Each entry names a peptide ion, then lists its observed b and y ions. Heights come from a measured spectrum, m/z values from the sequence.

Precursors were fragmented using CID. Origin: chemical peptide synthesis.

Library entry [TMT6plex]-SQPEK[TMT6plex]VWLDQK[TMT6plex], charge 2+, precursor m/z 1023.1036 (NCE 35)
> 317.20 (4.0) [b1]
> 376.28 (10.0) [y1]
> 445.26 (19.0) [b2]
> 504.33 (100.0) [y2]
> 514.81 (2.0) [b5^2+]
> 564.34 (4.0) [b6^2+]
> 619.36 (16.0) [y3]
> 657.38 (5.0) [b7^2+]
> 671.36 (12.0) [b4]
> 687.93 (17.0) [y7^2+]
> 713.93 (3.0) [b8^2+]
> 732.45 (15.0) [y4]
> 752.45 (1.0) [y8^2+]
> 771.44 (52.0) [b9^2+]
> 800.98 (45.0) [y9^2+]
> 835.47 (7.0) [b10^2+]
> 865.01 (10.0) [y10^2+]
> 918.52 (41.0) [y5]
> 1028.61 (16.0) [b5]
> 1127.68 (34.0) [b6]
> 1313.76 (16.0) [b7]
> 1374.85 (12.0) [y7]
> 1426.85 (15.0) [b8]
> 1503.89 (1.0) [y8]
> 1541.87 (92.0) [b9]
> 1600.95 (25.0) [y9]
> 1669.93 (6.0) [b10]
> 1729.00 (2.0) [y10]

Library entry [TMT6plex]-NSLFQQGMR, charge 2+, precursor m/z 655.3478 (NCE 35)
> 306.16 (3.5) [y2]
> 344.21 (57.9) [b1]
> 363.18 (15.8) [y3]
> 383.69 (3.5) [y6^2+]
> 431.25 (54.4) [b2]
> 491.24 (22.8) [y4]
> 544.33 (100.0) [b3]
> 619.30 (42.1) [y5]
> 691.40 (77.2) [b4]
> 766.37 (57.9) [y6]
> 819.46 (87.7) [b5]
> 879.45 (49.1) [y7]
> 947.51 (66.7) [b6]
> 966.48 (75.4) [y8]
> 1004.54 (42.1) [b7]
> 1135.58 (56.2) [b8]

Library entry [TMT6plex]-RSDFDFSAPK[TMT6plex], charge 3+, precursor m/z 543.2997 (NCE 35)
> 237.16 (9.0) [b2^2+]
> 272.69 (1.0) [y3^2+]
> 294.67 (25.0) [b3^2+]
> 368.20 (2.0) [b4^2+]
> 376.28 (11.0) [y1]
> 389.74 (3.0) [y5^2+]
> 425.72 (100.0) [b5^2+]
> 473.33 (51.0) [y2]
> 499.25 (12.0) [b6^2+]
> 520.78 (1.0) [y7^2+]
> 578.29 (38.0) [b8^2+]
> 631.40 (7.0) [y4]
> 735.40 (6.0) [b4]
> 778.47 (28.0) [y5]
> 850.43 (2.0) [b5]
> 997.49 (1.0) [b6]
> 1040.56 (6.0) [y7]
> 1084.53 (1.0) [b7]
> 1155.59 (3.0) [y8]

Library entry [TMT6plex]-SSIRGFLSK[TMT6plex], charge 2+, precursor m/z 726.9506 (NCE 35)
> 317.20 (12.0) [b1]
> 376.28 (64.0) [y1]
> 404.23 (15.0) [b2]
> 439.26 (2.0) [b6^2+]
> 463.31 (43.0) [y2]
> 468.80 (9.0) [y6^2+]
> 495.80 (3.0) [b7^2+]
> 517.32 (15.0) [b3]
> 525.34 (22.0) [y7^2+]
> 539.32 (37.0) [b8^2+]
> 568.85 (13.0) [y8^2+]
> 576.39 (26.0) [y3]
> 673.42 (62.0) [b4]
> 723.46 (2.0) [y4]
> 730.44 (3.0) [b5]
> 780.48 (100.0) [y5]
> 877.51 (15.0) [b6]
> 936.58 (9.0) [y6]
> 990.59 (19.0) [b7]
> 1049.67 (12.0) [y7]
> 1077.63 (41.0) [b8]
> 1136.70 (9.0) [y8]

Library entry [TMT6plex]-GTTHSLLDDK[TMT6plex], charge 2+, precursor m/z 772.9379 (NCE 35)
> 287.19 (2.0) [b1]
> 376.28 (100.0) [y1]
> 388.24 (7.0) [b2]
> 460.27 (2.0) [y6^2+]
> 489.29 (18.0) [b3]
> 491.30 (71.0) [y2]
> 527.79 (2.0) [b8^2+]
> 528.80 (4.0) [y7^2+]
> 579.32 (2.0) [y8^2+]
> 585.30 (2.0) [b9^2+]
> 606.33 (17.0) [y3]
> 626.35 (20.0) [b4]
> 629.85 (3.0) [y9^2+]
> 713.38 (24.0) [b5]
> 719.41 (34.0) [y4]
> 826.46 (20.0) [b6]
> 832.50 (19.0) [y5]
> 919.53 (33.0) [y6]
> 939.55 (19.0) [b7]
> 1054.57 (94.0) [b8]
> 1056.59 (23.0) [y7]
> 1157.64 (9.0) [y8]
> 1169.60 (78.0) [b9]
> 1258.68 (3.0) [y9]

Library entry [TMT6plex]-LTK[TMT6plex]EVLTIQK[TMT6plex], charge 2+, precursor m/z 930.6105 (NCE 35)
> 343.25 (9.6) [b1]
> 376.28 (73.5) [y1]
> 444.30 (9.6) [b2]
> 465.81 (6.0) [y6^2+]
> 504.33 (95.2) [y2]
> 515.34 (6.0) [b5^2+]
> 571.88 (18.1) [b6^2+]
> 617.42 (55.4) [y3]
> 622.40 (39.8) [b7^2+]
> 678.95 (19.3) [b8^2+]
> 708.96 (25.3) [y8^2+]
> 718.47 (100.0) [y4]
> 742.98 (33.7) [b9^2+]
> 759.49 (45.8) [y9^2+]
> 801.56 (56.6) [b3]
> 831.55 (67.5) [y5]
> 930.60 (4.8) [b4]
> 1029.67 (66.3) [b5]
> 1059.66 (38.5) [y7]
> 1142.75 (91.6) [b6]
> 1243.80 (50.6) [b7]
> 1356.89 (53.0) [b8]
> 1416.92 (25.3) [y8]
> 1484.95 (100.0) [b9]
> 1517.97 (32.5) [y9]

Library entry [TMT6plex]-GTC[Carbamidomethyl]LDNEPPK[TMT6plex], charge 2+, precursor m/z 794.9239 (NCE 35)
> 287.19 (2.0) [b1]
> 376.28 (51.0) [y1]
> 388.24 (3.0) [b2]
> 473.33 (16.0) [y2]
> 548.27 (8.0) [b3]
> 570.38 (92.0) [y3]
> 601.31 (1.0) [y8^2+]
> 651.83 (2.0) [y9^2+]
> 661.35 (7.0) [b4]
> 699.42 (5.0) [y4]
> 776.38 (75.0) [b5]
> 813.47 (28.0) [y5]
> 890.42 (19.0) [b6]
> 928.49 (7.0) [y6]
> 1019.47 (100.0) [b7]
> 1041.58 (3.0) [y7]
> 1116.52 (5.0) [b8]
> 1201.61 (3.0) [y8]
> 1213.57 (2.0) [b9]
> 1302.66 (2.0) [y9]

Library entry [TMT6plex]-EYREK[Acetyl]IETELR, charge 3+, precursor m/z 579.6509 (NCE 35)
> 175.12 (2.0) [y1]
> 288.20 (26.0) [y2]
> 339.69 (1.0) [b3^2+]
> 359.21 (4.0) [b1]
> 404.21 (2.0) [b4^2+]
> 489.27 (2.0) [b5^2+]
> 518.29 (5.0) [y4]
> 545.81 (3.0) [b6^2+]
> 610.33 (7.0) [b7^2+]
> 647.34 (6.0) [y5]
> 660.85 (10.0) [b8^2+]
> 689.87 (16.0) [y10^2+]
> 725.37 (100.0) [b9^2+]
> 760.42 (3.0) [y6]
> 781.92 (10.0) [b10^2+]
> 807.42 (3.0) [b4]

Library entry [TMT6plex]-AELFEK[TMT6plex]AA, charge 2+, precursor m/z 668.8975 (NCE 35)
> 301.21 (15.0) [b1]
> 430.25 (50.0) [b2]
> 518.35 (41.0) [y3]
> 543.33 (34.0) [b3]
> 588.86 (100.0) [b6^2+]
> 624.37 (84.0) [b7^2+]
> 647.39 (30.0) [y4]
> 690.40 (22.0) [b4]
> 794.46 (46.0) [y5]
> 819.45 (45.0) [b5]
> 907.55 (45.0) [y6]
> 1036.59 (29.0) [y7]
> 1176.70 (2.0) [b6]

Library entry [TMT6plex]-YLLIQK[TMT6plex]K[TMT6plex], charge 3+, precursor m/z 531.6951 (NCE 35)
> 188.64 (4.0) [y1^2+]
> 367.27 (10.0) [y2^2+]
> 376.28 (27.0) [y1]
> 393.23 (36.0) [b1]
> 487.84 (58.0) [y4^2+]
> 506.32 (31.0) [b2]
> 544.38 (34.0) [y5^2+]
> 600.93 (100.0) [y6^2+]
> 609.40 (29.0) [b6^2+]
> 619.40 (41.0) [b3]
> 732.49 (25.0) [b4]
> 733.53 (21.0) [y2]
> 860.54 (8.0) [b5]
> 861.59 (13.0) [y3]
> 974.68 (5.0) [y4]
> 1087.76 (2.0) [y5]